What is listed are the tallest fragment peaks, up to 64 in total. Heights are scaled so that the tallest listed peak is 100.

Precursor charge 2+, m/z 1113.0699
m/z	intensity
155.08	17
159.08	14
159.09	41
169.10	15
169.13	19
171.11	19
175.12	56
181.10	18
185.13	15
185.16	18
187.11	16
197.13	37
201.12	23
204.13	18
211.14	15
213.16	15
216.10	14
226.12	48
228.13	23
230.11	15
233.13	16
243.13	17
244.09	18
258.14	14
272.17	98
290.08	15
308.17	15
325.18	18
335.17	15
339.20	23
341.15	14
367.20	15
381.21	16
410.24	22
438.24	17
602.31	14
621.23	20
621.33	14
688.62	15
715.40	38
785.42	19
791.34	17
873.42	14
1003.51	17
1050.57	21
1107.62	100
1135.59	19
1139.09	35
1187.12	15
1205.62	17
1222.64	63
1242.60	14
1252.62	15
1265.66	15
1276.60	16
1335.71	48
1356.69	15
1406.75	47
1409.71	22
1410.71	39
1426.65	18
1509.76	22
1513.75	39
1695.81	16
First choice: not identified
Observed mass: 2224.125 Da

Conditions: This one is from Phaeodactylum tricornutum. Digestion was done with trypsin. Mass spectrometer used: Q Exactive Plus.